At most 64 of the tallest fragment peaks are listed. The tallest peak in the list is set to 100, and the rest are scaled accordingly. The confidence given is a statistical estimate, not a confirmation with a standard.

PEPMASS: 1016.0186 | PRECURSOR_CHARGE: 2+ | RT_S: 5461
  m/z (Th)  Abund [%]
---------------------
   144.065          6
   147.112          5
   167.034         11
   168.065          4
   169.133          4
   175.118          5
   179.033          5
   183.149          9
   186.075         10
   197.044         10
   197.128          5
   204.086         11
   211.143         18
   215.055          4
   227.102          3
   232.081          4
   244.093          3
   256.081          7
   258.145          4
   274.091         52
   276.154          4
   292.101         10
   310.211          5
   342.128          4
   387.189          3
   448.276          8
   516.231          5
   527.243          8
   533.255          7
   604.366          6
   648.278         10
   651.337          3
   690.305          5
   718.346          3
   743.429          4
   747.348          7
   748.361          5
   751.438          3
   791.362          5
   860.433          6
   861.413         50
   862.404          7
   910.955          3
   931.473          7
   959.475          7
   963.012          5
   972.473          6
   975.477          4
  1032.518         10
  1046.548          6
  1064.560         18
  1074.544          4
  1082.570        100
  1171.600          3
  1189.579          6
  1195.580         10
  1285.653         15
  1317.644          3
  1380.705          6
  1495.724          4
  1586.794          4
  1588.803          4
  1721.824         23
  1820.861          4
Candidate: IPVPEDK[+57.0215]YTALVDQEEK, highly likely
PTMs: carbamidomethylation on K7
Calculated mass: 2030.0208 Da
Precursor error: +0.9 ppm
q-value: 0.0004
Taxon: Mus musculus
Neutral mass: 2030.023 Da
Peak labels:
| m/z | ion |
|---|---|
| 147.112 | y1 |
| 169.133 | internal PV-CO |
| 183.149 | a2 |
| 197.128 | internal PV |
| 211.143 | b2 |
| 227.102 | internal PE |
| 244.093 | internal DQ |
| 258.145 | y2-H2O |
| 276.154 | y2 |
| 310.211 | b3 |
| 342.128 | internal PED |
| 387.189 | y3-H2O |
| 516.231 | y4-NH3 |
| 527.243 | internal PEDK[+57.0215] |
| 533.255 | y4 |
| 648.278 | y5 |
| 651.337 | b6 |
| 690.305 | internal PEDK[+57.0215]Y |
| 747.348 | y6 |
| 748.361 | y12^2+ |
| 860.433 | y7 |
| 861.413 | y14^2+ |
| 910.955 | y15^2+ |
| 931.473 | y8 |
| 959.475 | y16^2+ |
| 1032.518 | y9 |
| 1171.600 | b10 |
| 1195.580 | y10 |
| 1380.705 | y11 |
| 1495.724 | y12 |
| 1721.824 | y14 |

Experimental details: Sample organism: Mus musculus. Experimental condition: genotype: wild type. Digestion protease: trypsin. Fragmentation by HCD; spectra measured on Q Exactive Plus.